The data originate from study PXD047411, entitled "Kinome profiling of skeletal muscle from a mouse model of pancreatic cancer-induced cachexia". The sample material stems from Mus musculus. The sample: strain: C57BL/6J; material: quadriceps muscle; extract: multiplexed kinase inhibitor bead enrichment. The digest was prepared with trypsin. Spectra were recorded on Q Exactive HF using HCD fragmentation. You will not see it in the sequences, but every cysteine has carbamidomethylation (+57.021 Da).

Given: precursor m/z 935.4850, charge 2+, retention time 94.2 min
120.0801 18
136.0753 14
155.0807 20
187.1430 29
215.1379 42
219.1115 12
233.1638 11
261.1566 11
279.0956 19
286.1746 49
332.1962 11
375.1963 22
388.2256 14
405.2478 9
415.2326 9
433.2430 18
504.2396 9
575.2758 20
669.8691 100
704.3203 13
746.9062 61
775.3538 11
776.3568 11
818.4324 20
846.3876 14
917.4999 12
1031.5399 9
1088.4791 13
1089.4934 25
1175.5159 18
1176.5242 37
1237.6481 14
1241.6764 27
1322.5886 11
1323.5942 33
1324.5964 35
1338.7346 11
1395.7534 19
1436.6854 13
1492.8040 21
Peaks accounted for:
136.0753: immonium Y
279.0956: b2
388.2256: y3
669.8691: y12^2+
746.9062: y14^2+
818.4324: y7
917.4999: y8
1031.5399: y9
1241.6764: y11
1338.7346: y12
1395.7534: y13
1492.8040: y14
Assignment: YDVPGPPLNVTITDVNR (confidence 0.99)
Mods: none | Matched intensity: 38% | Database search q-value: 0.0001 | Protein: Titin (Ttn, A2ASS6) | Protein positions: 14977-14993 | Organism: Mus musculus | Order not shown by the fragments: Y1-D2, P7-L8, T11-D14, V15-R17